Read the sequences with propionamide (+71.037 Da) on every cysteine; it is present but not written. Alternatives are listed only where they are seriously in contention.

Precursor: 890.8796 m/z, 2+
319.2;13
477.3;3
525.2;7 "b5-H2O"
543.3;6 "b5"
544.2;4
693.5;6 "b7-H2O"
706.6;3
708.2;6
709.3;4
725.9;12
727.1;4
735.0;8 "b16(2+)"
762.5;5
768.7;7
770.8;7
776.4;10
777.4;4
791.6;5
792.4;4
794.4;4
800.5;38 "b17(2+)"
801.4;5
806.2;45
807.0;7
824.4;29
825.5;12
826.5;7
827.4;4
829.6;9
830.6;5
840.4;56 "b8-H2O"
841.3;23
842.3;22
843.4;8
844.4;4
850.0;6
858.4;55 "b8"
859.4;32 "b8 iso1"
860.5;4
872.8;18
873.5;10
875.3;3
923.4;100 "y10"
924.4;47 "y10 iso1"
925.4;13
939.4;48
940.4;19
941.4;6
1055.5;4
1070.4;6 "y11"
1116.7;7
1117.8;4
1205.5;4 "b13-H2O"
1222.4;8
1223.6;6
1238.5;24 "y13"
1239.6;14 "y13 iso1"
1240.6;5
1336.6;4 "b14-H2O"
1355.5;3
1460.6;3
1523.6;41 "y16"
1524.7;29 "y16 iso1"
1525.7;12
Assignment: EKPGMPAM(+15.99)PPGGGMGGMY (confidence 0.99)
Share of listed intensity explained: 51% | Bonds covered: 6 of 17 | Order not shown by the fragments: E1-K2, P3-M5, P6-A7, P9-G16

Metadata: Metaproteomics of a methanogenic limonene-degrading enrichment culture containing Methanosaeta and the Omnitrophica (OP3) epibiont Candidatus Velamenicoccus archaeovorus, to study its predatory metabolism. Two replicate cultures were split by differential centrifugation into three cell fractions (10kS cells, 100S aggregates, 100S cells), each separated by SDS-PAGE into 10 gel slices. Experimental condition: run type: fraction series; organism: Methanosaeta and Candidatus Velamenicoccus archaeovorus (enrichment culture); material: cells; medium: methanogenic medium with limonene as carbon source; extract: 10 000 S pellet (10kS cells); fraction: gel slice 04. The proteins underwent trypsin digestion. Acquired on LTQ Orbitrap Velos with CID. Fragment tolerance: 0.5 m/z.